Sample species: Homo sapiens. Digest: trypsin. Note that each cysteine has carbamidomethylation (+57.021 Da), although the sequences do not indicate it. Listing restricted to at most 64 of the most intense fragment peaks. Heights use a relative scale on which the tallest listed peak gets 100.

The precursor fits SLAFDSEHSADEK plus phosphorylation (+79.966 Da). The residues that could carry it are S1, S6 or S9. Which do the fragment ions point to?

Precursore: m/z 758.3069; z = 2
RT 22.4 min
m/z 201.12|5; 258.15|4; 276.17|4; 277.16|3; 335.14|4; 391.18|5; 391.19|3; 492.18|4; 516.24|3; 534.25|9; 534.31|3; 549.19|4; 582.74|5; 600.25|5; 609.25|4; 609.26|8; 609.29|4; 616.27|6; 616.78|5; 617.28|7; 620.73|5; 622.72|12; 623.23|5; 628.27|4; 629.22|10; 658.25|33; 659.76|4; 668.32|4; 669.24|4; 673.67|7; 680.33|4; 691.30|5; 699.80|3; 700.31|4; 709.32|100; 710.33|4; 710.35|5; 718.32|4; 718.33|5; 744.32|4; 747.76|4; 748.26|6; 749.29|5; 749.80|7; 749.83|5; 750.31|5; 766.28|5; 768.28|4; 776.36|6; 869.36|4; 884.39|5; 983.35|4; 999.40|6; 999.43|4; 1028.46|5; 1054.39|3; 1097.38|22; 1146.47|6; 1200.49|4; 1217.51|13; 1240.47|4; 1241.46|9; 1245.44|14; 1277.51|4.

The modification is located at S9, i.e. SLAFDSEHS[+79.9663]ADEK. The assignment to S9 agrees with y5 at 629.22 and y6 at 766.28, while the assignment to S6 does not. Looking at y10^2+ at 622.72, y11^2+ at 658.25 and y9 at 1097.38, the match is with S9, not with S1.

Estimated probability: 0.98
Assigned peaks: [(258.15, "y2-H2O"), (516.24, "b5-H2O"), (534.25, "b5"), (549.19, "y9^2+"), (609.26, "y11-H3PO4^2+"), (620.73, "b11^2+"), (622.72, "y10^2+"), (629.22, "y5"), (658.25, "y11^2+"), (709.32, "precursor-H3PO4^2+"), (748.26, "y6-H2O"), (749.29, "precursor-H2O^2+"), (749.80, "precursor-H2O^2+ isotope"), (766.28, "y6"), (999.40, "y9-H3PO4"), (1054.39, "b9"), (1097.38, "y9"), (1146.47, "y10-H3PO4"), (1217.51, "y11-H3PO4")]